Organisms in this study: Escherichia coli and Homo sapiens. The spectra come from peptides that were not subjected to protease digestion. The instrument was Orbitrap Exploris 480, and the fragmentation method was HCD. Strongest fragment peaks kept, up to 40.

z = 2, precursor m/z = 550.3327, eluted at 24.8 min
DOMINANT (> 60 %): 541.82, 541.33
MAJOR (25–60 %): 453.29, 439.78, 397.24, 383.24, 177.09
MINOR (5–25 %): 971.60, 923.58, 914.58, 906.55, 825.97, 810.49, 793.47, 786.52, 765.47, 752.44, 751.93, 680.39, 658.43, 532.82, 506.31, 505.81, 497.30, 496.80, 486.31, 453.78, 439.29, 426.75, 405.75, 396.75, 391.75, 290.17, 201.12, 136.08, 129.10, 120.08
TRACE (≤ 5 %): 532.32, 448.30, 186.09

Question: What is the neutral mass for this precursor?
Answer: By the relation M = (m/z − 1.00728) × 2, M is 1098.651 Da.

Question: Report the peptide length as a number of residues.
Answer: It has 11 residues.

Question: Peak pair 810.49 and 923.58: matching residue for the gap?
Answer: The distance between the peaks is 113.09, which fits the residue mass of leucine or isoleucine (L/I), 113.08.

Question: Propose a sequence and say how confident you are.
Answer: QGGAKRVIISA
Conf.: 0.99

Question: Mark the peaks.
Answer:
  541.82 parent-NH3++
  541.33 parent-H2O++
  177.09 y2
  397.24 b8-NH3++
  453.29 b9-H2O++
  453.78 b9-NH3++
  793.47 b8-NH3
  396.75 b8-H2O++
  914.58 y9
  496.80 b10-H2O++
  906.55 b9-NH3
  971.60 y10
  497.30 b10-NH3++
  810.49 b8
  506.31 b10++ iso1
  201.12 internal IS
  505.81 b10++
  405.75 b8++
  486.31 y10++
  923.58 b9
  680.39 b7-NH3
  290.17 y3
  786.52 y7
  658.43 y6
  186.09 b2

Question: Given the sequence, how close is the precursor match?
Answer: m/z calculated: 550.3327. Resulting error: -0.1 ppm.

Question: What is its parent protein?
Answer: Glyceraldehyde-3-phosphate dehydrogenase (GAPDH, P04406, Homo sapiens), residues 113 to 123.

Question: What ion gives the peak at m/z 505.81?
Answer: The ion observed at m/z 505.81 is b10++. It represents the first 10 residues (QGGAKRVIIS), charge 2+.